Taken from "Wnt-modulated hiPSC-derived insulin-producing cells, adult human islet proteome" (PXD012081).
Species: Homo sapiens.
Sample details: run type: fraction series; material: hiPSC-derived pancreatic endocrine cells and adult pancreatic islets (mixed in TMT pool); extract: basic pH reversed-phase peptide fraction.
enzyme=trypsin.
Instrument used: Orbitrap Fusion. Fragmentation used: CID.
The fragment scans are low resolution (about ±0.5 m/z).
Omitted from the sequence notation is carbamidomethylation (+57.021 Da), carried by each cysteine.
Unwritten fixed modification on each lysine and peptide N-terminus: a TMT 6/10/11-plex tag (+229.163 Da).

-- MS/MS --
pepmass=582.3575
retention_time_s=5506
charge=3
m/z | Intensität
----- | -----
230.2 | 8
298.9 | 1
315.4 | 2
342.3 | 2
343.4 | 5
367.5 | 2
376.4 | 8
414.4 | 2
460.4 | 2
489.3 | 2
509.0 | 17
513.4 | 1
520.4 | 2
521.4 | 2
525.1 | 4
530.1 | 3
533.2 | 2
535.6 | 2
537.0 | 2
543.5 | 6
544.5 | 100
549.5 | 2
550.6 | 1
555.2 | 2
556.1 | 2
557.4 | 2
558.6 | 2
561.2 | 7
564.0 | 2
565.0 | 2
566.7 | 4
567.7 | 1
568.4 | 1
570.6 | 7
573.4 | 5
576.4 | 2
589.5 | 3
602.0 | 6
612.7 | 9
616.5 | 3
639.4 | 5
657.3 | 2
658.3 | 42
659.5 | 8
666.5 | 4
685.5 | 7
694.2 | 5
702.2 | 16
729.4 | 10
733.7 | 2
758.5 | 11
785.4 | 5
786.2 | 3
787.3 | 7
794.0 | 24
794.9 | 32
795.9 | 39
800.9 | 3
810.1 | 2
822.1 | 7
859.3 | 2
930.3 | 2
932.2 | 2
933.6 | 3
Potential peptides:
1. LAEDAPWKK	0.99
Mods: only the fixed ones; Molecular formula: C73[13C]12H136N15[15N]3O20; Monoisotopic mass: 1744.0492 Da; Precursor error: +0.8 ppm; Explained intensity: 49%; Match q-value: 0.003; Specificity: one end was not made by the enzyme; Stretches of unproven order: none
Peaks accounted for: y5(2+) at 544.5, b4 at 658.3, y4(2+) at 509.0, y8(2+) at 702.2, b5 at 729.4, b4 M+1 at 659.5, y1 at 376.4, b8(2+) at 685.5, y6(2+) at 602.0, b3 at 543.5, b1 at 343.4, y7(2+) at 666.5, b2 at 414.4, a1 at 315.4, y2 at 733.7, y3(2+) at 460.4